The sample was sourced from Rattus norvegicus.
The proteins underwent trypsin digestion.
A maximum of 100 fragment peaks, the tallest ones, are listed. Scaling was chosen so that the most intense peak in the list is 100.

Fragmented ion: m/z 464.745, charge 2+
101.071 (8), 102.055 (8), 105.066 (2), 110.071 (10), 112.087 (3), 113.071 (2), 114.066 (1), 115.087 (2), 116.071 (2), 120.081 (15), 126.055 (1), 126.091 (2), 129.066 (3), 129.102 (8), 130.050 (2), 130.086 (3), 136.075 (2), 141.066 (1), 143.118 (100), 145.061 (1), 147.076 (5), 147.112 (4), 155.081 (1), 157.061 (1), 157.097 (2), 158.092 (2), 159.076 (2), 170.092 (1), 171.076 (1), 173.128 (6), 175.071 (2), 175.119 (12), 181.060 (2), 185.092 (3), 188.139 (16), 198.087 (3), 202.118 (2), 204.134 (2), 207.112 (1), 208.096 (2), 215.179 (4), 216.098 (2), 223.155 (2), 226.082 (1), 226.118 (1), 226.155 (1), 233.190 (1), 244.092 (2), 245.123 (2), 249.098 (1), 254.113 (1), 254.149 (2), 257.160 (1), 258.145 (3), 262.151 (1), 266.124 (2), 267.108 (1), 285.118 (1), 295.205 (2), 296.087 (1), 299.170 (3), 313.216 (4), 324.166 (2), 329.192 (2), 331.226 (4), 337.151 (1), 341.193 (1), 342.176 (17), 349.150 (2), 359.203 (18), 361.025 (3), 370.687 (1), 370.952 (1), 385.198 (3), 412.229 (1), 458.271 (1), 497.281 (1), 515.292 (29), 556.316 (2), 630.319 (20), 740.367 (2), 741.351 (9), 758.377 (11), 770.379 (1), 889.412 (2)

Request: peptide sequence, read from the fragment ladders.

Taking the precursor at m/z 464.745 with its charge of 2+, we get a neutral mass of 927.475 Da.

Series: y; read from: C-terminus; start: water plus a proton (19.018):
y1 175.119: +156.101 = R
y2 262.151: +87.032 = S
y3 359.203: +97.052 = P
y4 458.271: +99.068 = V
y5 515.292: +57.021 = G
y6 630.319: +115.027 = D
MH+ minus the last y ion: 298.16 = a gap (residues unknown)

That gives [298.16]DGVPSR; these steps do not settle the rest.

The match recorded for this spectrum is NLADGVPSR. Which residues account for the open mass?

Gap 298.16 -> NLA (298.164)
The whole peptide comes to 927.477 Da, against 927.475 measured.

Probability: 99%
Annotation: 175.12 [y1+], 262.15 [y2+], 359.20 [y3+], 458.27 [y4+], 515.29 [y5+], 630.32 [y6+], 299.17 [b3+], 158.09 [y1-NH3+], 245.12 [y2-NH3+], 341.19 [y3-H2O+], 342.18 [y3-NH3+], 497.28 [y5-H2O+], 244.09 [int ADG], 254.15 [int GVP], 112.09 [imm R-NH3]